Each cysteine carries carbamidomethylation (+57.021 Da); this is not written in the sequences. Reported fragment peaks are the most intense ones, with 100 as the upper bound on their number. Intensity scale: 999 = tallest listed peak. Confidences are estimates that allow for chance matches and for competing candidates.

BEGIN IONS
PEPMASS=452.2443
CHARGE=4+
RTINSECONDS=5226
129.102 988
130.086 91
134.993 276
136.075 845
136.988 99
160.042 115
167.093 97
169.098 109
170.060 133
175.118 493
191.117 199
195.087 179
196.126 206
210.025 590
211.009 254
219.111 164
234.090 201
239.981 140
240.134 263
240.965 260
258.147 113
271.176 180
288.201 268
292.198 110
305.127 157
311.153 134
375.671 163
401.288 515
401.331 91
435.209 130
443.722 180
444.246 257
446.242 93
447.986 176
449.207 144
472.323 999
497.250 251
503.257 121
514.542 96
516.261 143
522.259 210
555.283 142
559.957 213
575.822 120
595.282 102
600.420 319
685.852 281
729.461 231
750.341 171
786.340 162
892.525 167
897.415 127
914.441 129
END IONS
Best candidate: KLGHSDEFYEKALLR
Confidence in the match: 99%
Next best: none in contention
Mods: none; Mass error: +0.5 ppm; Matched intensity: 55%; Bonds covered: 11 of 14; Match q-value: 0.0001; Residues whose order the peaks leave open: S5-F8
Peak identities:
mz,ion
175.118,y1
288.201,y2
401.288,y3
472.323,y4
600.420,y5
729.461,y6
892.525,y7
685.852,y11^2
503.257,y12^3
522.259,y13^3
559.957,y14^3
914.441,b8
271.176,y2-17
292.198,y5-17^2
575.822,y9-18^2
311.153,b6-17^2
750.341,b7-17
375.671,b7-17^2
897.415,b8-17
449.207,b8-17^2
447.986,prec-17^4
167.093,internal GH-28
195.087,internal GH
240.134,internal EK-18
258.147,internal EK
136.075,Imm-Y

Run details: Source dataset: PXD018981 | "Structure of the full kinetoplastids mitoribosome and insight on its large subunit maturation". Organisms in this study: Leishmania tarentolae and Trypanosoma cruzi cruzi. Digestion protease: trypsin. Instrument: Q Exactive.